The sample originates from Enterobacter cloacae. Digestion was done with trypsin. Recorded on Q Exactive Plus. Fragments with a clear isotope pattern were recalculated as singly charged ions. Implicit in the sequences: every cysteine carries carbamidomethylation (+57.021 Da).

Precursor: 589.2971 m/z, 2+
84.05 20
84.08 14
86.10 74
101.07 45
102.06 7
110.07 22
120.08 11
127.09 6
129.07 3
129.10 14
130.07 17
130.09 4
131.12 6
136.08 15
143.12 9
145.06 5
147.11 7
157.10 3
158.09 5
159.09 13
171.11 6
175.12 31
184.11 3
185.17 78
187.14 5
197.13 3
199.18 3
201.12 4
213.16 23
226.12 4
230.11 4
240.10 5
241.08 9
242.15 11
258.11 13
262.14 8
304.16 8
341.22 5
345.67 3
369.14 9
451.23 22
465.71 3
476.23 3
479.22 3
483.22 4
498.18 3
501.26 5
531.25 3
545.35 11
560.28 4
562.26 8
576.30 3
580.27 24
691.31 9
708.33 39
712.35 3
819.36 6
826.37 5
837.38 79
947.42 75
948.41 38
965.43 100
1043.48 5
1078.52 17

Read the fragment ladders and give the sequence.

The precursor ion (m/z 589.2971, charge 2+) has a neutral mass of 1176.580 Da.

y ladder, starting at 19.018 for water plus a proton, read from the C-terminus:
y1 175.12: +156.10 = R
y2 304.16: +129.04 = E
y3 451.23: +147.07 = F
y4 580.27: +129.04 = E
y5 708.33: +128.06 = Q
y6 837.38: +129.05 = E
y7 965.43: +128.05 = Q
y8 1078.52: +113.09 = L/I
From the last y ion to the intact peptide (MH+): 99.07 = V

b series, N-terminal residue first, counted from a proton (1.007):
b2 213.16: +212.15 = perhaps L/I + V (order unknown)
b3 341.22: +128.06 = Q

The spectrum is assigned to VLQEQEFER, calculated mass 1176.578 Da. The steps do not tell L from I, so the letters chosen there are not shown by the ladders.

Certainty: 99%
Assignments:
  84.05 immonium E-H2O
  86.10 immonium L/I
  101.07 immonium Q
  102.06 immonium E
  120.08 immonium F
  158.09 y1-NH3
  175.12 y1
  185.17 a2
  213.16 b2
  230.11 int QE-CO
  240.10 int QE-H2O
  242.15 int LQ
  258.11 int QE
  304.16 y2
  341.22 b3
  345.67 y5-H2O²⁺
  451.23 y3
  483.22 y7²⁺
  531.25 y8-NH3²⁺
  562.26 y4-H2O
  580.27 y4
  691.31 y5-NH3
  708.33 y5
  819.36 y6-H2O
  837.38 y6
  947.42 y7-H2O
  948.41 y7-NH3
  965.43 y7
  1078.52 y8